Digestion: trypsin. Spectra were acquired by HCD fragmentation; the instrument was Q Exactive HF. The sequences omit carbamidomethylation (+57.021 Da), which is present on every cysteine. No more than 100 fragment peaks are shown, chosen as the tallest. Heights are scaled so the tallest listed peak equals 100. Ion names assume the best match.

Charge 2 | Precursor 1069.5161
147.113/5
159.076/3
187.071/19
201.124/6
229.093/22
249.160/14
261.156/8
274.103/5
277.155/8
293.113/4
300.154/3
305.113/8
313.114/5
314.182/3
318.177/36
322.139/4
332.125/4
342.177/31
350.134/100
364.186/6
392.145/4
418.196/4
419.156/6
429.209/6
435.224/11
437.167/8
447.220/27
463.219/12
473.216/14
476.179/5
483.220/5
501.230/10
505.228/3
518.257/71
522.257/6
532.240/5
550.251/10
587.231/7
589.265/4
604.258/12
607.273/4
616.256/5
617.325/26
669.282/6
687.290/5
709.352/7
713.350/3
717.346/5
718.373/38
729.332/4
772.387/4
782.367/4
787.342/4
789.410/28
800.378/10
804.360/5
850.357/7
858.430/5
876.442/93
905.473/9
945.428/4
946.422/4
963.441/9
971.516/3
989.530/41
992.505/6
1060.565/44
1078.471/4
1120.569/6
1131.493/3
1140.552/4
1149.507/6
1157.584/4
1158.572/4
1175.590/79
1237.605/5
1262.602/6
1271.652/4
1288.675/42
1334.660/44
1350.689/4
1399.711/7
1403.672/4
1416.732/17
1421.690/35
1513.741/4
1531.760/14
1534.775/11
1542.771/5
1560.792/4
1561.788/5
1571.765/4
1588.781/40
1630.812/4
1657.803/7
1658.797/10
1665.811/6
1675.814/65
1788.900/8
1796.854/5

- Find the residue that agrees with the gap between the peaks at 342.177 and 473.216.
  With a residue mass of 131.040, methionine (M) matches the gap of 131.039.

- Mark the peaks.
  147.113,y1
201.124,y2-NH3
229.093,b2
314.182,a3
342.177,b3
473.216,b4
587.231,b5-NH3
604.258,b5
709.352,y6
717.346,b6
787.342,b7-NH3
905.473,y8
992.505,y9
1237.605,y12
1334.660,y13
1403.672,y14-H2O
1421.690,y14
1534.775,y15
1665.811,y16
1796.854,y17

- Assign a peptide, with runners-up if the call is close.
  NNIMMISPGSTSPVFTDQAK
Confidence: 99%

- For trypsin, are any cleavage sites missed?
  Count: 0.